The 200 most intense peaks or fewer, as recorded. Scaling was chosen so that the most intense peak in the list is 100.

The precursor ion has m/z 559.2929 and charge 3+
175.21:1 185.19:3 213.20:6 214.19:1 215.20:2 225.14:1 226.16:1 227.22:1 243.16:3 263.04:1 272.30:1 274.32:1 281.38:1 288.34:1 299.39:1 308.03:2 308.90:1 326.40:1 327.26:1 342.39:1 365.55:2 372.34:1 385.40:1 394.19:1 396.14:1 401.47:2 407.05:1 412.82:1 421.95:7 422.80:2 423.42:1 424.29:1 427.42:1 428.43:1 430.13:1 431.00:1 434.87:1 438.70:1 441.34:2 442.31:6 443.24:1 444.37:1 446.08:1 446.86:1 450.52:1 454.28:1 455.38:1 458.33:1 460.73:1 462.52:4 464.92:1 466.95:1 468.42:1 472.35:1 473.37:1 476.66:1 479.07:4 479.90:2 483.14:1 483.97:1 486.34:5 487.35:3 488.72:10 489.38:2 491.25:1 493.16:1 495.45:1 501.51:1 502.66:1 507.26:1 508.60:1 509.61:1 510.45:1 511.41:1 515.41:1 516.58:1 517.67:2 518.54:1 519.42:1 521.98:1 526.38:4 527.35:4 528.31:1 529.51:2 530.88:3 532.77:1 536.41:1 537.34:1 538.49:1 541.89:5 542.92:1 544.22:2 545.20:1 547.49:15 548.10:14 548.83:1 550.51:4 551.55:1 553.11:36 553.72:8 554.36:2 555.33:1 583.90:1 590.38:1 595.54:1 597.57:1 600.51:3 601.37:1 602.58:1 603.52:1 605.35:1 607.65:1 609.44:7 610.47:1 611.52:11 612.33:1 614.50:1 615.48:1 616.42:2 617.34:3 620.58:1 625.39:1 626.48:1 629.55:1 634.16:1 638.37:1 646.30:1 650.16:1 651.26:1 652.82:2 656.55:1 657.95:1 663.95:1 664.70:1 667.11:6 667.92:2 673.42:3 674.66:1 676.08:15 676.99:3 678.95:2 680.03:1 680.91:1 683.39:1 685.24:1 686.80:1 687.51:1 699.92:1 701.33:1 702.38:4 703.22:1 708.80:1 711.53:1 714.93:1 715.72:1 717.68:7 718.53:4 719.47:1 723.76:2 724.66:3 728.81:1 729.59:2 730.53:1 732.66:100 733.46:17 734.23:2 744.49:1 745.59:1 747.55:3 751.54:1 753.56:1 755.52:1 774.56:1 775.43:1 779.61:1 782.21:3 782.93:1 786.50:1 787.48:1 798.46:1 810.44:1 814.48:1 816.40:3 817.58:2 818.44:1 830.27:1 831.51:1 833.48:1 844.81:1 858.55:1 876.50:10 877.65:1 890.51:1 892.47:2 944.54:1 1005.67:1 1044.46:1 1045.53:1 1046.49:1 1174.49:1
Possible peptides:
1) QNTDIFDLDKTLPR | 0.99
Theoretical neutral mass: 1674.8577 Da | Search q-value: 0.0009 | Stretches of unproven order: Q1-N2, F6-D7, L8-K10, T11-R14
Peak assignments: 486.34 [y4]; 421.95 [y7(2+) +LDK]; 553.11 [y9(2+) +FD]; 609.44 [y10(2+) +I]; 667.11 [y11(2+) +D]; 717.68 [y12(2+) +T]; 243.16 [b2 +QN]; 702.38 [b6-NH3]; 816.40 [b7-H2O]; 703.22 [b6-NH3 isotope]; 817.58 [b7-H2O isotope]

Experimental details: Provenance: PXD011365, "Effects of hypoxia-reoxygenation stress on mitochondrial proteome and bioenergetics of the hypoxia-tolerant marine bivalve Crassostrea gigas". Sample species: Magallana gigas. Experimental condition: material: gill mitochondria; extract: phosphoprotein-enriched mitochondrial proteins. Proteolysis was carried out with trypsin. Fragment tolerance: 0.5 m/z.